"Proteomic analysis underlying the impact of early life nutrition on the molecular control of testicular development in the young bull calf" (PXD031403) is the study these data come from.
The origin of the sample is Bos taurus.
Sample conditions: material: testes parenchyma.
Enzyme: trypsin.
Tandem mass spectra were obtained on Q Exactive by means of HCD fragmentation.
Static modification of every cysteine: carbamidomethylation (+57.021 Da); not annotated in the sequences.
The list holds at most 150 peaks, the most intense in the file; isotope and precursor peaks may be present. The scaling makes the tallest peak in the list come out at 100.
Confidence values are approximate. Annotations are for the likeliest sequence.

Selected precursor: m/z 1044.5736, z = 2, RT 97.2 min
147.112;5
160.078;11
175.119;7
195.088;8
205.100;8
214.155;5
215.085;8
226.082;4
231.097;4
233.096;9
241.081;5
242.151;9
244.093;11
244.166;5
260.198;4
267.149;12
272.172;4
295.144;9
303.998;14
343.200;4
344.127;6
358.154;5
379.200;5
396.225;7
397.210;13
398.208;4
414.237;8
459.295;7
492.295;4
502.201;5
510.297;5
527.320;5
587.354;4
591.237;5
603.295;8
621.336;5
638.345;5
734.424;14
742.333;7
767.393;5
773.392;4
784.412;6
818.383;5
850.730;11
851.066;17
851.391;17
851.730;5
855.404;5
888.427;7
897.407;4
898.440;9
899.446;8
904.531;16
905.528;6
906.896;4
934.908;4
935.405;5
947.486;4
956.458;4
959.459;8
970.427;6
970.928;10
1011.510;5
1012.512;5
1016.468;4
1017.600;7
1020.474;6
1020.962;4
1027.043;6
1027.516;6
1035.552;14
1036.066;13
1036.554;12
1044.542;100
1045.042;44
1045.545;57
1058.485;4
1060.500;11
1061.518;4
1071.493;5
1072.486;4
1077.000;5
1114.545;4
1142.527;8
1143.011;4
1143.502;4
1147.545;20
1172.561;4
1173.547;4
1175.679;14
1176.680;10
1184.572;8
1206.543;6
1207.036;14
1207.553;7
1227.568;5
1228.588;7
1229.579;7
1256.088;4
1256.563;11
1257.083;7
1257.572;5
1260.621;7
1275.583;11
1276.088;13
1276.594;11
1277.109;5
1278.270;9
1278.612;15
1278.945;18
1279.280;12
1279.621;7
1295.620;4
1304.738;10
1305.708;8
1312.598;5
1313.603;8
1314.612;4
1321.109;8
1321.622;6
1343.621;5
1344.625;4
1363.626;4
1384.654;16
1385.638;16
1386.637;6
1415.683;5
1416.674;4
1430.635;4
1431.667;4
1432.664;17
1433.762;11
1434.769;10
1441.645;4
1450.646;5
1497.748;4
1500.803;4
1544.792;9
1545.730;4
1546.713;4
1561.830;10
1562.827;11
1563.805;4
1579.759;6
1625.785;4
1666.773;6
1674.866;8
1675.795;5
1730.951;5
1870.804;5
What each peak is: y1 +K (147.112), y2 +L (260.198), y4 +AQ (459.295), y5 +Q (587.354), y6 +F (734.424), y8 +GI (904.531), y9 +L (1017.600), y11 +GT (1175.679), y12 +E (1304.738), y13 +E (1433.762), y14 +Q (1561.830), b2 +QL (242.151), b3 +T (343.200), b4 +A (414.237), b5 +L (527.320), b7 +QE (784.412), y14-NH3 (1544.792), b4-H2O (396.225), b4-NH3 (397.210), b5-NH3 (510.297), b6-NH3 (638.345), b7-NH3 (767.393), a2 (214.155), precursor-H2O++ (1035.552), precursor-NH3++ (1036.066), y8 isotope (905.528), y11 isotope (1176.680), y13 isotope (1434.769), y14 isotope (1562.827)
Possible identities:
1. QLTALQEEGTLGIFQAQLK, 0.99
Mods: none; Elemental formula: C93H154N24O30; Monoisotopic mass: 2087.1263 Da; Precursor error: +3.1 ppm; Bonds covered: 14 of 18; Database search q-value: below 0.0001; Protein's organism: Bos taurus; Measured neutral mass: 2087.133 Da; Order not fixed by the main ion series: Q1-L2, G9-T10, G12-I13, A16-Q17
Probably mixed in: MTEEEVEMLVAGHEDSNGCINYEAFVR [z=3] - y1 (175.119), b2 (233.096), y4 (492.295), y5 (621.336), y7 (898.440), y10 (1228.588)